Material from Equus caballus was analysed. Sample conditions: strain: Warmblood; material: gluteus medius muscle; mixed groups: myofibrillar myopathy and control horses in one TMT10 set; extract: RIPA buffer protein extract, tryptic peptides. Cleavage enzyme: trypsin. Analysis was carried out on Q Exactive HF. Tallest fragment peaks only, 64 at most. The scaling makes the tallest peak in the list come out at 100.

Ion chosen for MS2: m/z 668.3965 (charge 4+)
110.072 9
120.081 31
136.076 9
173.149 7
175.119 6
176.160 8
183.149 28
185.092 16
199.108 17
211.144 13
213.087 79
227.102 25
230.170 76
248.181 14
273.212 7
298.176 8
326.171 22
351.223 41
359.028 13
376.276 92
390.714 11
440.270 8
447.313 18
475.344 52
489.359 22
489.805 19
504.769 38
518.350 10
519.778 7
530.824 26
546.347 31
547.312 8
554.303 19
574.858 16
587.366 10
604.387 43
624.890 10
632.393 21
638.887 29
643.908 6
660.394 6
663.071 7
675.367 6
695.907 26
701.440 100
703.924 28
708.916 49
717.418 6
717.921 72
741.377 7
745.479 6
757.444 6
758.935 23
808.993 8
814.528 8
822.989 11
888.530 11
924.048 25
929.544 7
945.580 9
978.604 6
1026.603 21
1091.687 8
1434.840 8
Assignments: 701.440: y(4) | 376.276: y(1) | 213.087: int PD | 230.170: cleaved tag | 717.921: b(9)++ | 475.344: y(2) | 708.916: b(9)-H2O++ | 604.387: y(3) | 351.223: y(4)++ | 546.347: b(5)++ | 638.887: b(7)++ | 183.149: int PI-CO | 227.102: int PE | 326.171: int IPD | 1026.603: y(7) | 489.805: b(4)++ | 199.108: int TP | 185.092: int PD-CO | 574.858: b(6)++ | 211.144: int PI | 822.989: b(11)++ | 587.366: y(3)-NH3 | 136.076: imm. Y | 440.270: b(3)++ | 1434.840: b(9) | 814.528: y(5) | 1091.687: b(5) | 929.544: y(6) | 978.604: b(4) | 757.444: b(10)-H2O++ | 660.394: y(10)-H2O++
Match: [+229.1629]-YK[+229.1629]EVIGQGTPIPDLPEVK[+229.1629]
Certainty: 99%
Precursor mass error: -1.6 ppm
Matched intensity: 67%
Cleavages seen: 13 of 17
Protein match: Nebulin (NEB, F6U1P4)
Measured neutral mass: 2669.557 Da
Stretches of unproven order: Y1-E3, G8-T9, P10-I11